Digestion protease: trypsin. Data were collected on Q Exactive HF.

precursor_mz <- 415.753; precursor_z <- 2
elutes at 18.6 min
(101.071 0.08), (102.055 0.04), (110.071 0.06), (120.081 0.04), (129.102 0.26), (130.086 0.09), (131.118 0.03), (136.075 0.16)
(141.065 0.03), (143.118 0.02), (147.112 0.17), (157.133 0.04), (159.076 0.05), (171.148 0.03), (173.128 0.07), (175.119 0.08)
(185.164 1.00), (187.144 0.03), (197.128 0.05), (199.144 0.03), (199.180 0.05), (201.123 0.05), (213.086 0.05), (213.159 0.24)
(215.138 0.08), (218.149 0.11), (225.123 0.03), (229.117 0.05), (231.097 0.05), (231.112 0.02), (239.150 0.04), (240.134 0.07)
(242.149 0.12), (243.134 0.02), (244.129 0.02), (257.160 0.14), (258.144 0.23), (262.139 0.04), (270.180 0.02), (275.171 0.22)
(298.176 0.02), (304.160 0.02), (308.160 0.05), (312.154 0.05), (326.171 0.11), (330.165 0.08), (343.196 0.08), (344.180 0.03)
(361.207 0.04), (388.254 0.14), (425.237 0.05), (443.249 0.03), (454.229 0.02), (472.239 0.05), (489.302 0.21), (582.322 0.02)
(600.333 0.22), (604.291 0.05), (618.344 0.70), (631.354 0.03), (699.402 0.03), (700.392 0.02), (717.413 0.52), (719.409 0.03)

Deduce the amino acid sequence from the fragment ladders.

With a charge of 2+, the precursor at m/z 415.753 amounts to 829.491 Da as a neutral molecule.

Take water plus a proton (19.018) as the start and read the y series from the C-terminus:
y1 147.112: +128.094 = K
y2 275.171: +128.059 = Q
y3 388.254: +113.083 = L/I
y4 489.302: +101.048 = T
y5 618.344: +129.042 = E
y6 717.413: +99.069 = V
Delta mass, final y ion to intact peptide (MH+): 113.09 = L/I

b series, N-terminal end first, starting from the mass of a proton (1.007):
b2 213.159: +212.152 = a gap that fits L/I + V (order open)
b4 443.249: +230.090 = a gap that fits E + T, or M + V (order open)
From the last b ion to the whole peptide (MH+ - H2O): 369.24 = an unresolved gap

For the matched peptide, IVETLQK, the calculated mass is 829.491 Da. The masses do not tell L from I, so that choice is not read from the ladders.

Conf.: good
Ion assignments: 101.071 (imm(Q)), 102.055 (imm(E)), 129.102 (y1-H2O), 130.086 (y1-NH3), 147.112 (y1), 185.164 (a2), 187.144 (internal TL-CO), 197.128 (internal TL-H2O), 201.123 (internal VE-CO), 213.086 (internal ET-H2O), 213.159 (b2), 215.138 (internal TL), 229.117 (internal VE), 231.097 (internal ET), 242.149 (internal LQ), 257.160 (y2-H2O), 258.144 (y2-NH3), 275.171 (y2), 312.154 (internal VET-H2O), 326.171 (internal ETL-H2O), 330.165 (internal VET), 343.196 (internal TLQ), 344.180 (internal ETL), 388.254 (y3), 425.237 (b4-H2O), 443.249 (b4), 472.239 (internal ETLQ), 489.302 (y4), 600.333 (y5-H2O), 618.344 (y5), 699.402 (y6-H2O), 700.392 (y6-NH3), 717.413 (y6)